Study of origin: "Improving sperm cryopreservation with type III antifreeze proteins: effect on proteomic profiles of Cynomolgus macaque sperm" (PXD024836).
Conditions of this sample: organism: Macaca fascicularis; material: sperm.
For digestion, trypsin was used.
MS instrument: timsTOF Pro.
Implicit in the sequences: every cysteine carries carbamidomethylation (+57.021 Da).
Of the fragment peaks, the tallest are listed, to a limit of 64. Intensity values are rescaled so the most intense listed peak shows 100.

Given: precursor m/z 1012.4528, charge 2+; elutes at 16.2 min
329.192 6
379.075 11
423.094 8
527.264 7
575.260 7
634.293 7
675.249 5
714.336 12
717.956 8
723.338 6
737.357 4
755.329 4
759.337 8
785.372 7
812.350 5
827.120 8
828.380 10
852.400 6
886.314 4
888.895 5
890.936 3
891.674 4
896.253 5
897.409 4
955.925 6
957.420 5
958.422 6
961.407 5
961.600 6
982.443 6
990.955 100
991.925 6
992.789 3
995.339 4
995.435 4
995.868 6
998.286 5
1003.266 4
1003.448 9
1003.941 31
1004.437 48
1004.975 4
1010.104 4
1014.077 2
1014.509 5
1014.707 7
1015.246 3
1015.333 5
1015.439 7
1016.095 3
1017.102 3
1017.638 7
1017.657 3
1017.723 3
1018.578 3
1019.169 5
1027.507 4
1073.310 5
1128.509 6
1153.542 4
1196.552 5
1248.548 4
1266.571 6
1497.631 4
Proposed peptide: LHFEMTHK(carb)ENPCQGPR (prob. 75%)
Precursor neutral mass: 2022.891 Da
Annotated peaks:
y3: 329.192
y6: 714.336
y7: 828.380
y8: 957.420
y15++: 955.925
b4: 527.264
b9: 1196.552
y10-NH3: 1248.548
y8 M+1: 958.422